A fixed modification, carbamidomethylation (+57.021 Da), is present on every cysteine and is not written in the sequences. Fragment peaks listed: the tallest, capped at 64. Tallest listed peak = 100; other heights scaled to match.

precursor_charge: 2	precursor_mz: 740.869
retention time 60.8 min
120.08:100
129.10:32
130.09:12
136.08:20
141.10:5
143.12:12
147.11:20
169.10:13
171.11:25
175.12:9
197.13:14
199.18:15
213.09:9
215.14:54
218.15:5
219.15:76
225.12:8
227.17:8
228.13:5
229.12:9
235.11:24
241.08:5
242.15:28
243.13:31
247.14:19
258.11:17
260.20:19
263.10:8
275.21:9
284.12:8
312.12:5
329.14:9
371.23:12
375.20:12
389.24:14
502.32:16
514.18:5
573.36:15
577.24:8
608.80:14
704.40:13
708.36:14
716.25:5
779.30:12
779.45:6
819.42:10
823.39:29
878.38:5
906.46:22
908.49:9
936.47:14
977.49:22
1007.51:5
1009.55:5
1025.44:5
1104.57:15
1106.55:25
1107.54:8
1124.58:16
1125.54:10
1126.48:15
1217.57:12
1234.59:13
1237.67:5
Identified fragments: y(1) at 147.11 | y(2) at 260.20 | y(3) at 389.24 | y(4) at 502.32 | y(5) at 573.36 | y(6) at 704.40 | y(7) at 819.42 | y(8) at 906.46 | y(9) at 977.49 | y(11) at 1234.59 | b(2) at 247.14 | b(3) at 375.20 | y(1)-H2O at 129.10 | y(1)-NH3 at 130.09 | y(3)-H2O at 371.23 | y(11)-NH3 at 1217.57 | y(11)-H2O 2+ at 608.80 | a(2) at 219.15 | int. LE-CO at 215.14 | int. LE-H2O at 225.12 | int. VQ at 228.13 | int. LE at 243.13 | int. QE at 258.11 | int. QEA at 329.14 | imm(F) at 120.08
Top hit: FVQEASDMALELK
Chance of being right: 99%
PTMs: none
Bond coverage: 11 of 12
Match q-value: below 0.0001

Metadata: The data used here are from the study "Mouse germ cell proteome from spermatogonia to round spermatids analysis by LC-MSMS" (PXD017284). The analysed material came from Mus musculus. Conditions of this sample: material: male germ cells; time: round spermatids; fraction: fraction 1. The proteins underwent trypsin digestion. The peptide ions were fragmented by HCD; the mass spectrometer was Q Exactive HF.